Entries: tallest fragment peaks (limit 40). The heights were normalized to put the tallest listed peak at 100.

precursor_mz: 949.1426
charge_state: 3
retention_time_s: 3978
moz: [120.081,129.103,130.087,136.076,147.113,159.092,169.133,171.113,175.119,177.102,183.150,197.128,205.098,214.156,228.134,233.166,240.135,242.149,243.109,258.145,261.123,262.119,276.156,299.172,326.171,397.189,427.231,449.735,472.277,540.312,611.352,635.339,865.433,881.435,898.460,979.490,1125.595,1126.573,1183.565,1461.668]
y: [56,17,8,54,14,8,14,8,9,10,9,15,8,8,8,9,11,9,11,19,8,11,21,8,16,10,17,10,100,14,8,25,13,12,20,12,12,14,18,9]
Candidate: IANQLATDAVQIFGGYGFNTEYPVEK
ID confidence: 99%
Could also be: none in contention
Error: +3.1 ppm | Cleavages seen: 12 of 25 | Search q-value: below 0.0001 | Termini: one end was not made by the enzyme | Stretches of unproven order: I1-N3, T7-A9, V10-Q11, I12-Y16, G17-N19, T20-E21, P23-V24
Peak identities: 120.081 immonium F; 129.103 y1-H2O; 130.087 y1-NH3; 136.076 immonium Y; 147.113 y1; 169.133 internal PV-CO; 171.113 internal AV; 177.102 internal FG-CO; 197.128 internal PV; 205.098 internal FG; 214.156 internal QL-CO; 228.134 internal VQ; 242.149 internal QL; 243.109 internal NQ; 258.145 y2-H2O; 261.123 internal YP; 262.119 internal FN; 276.156 y2; 299.172 b3; 326.171 internal PVE; 427.231 b4; 472.277 y4; 540.312 b5; 611.352 b6; 635.339 y5; 865.433 y7; 881.435 b9-NH3; 898.460 b9; 1125.595 b11; 1183.565 y10

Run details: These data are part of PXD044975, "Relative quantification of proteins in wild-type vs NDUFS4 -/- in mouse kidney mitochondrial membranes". This sample is of Mus musculus origin. Experimental condition: material: kidney mitochondrial membranes; genotype: wild type; health: healthy; time: age 4-5 weeks. The digest was prepared with trypsin. Run on Q Exactive HF, fragmented with HCD.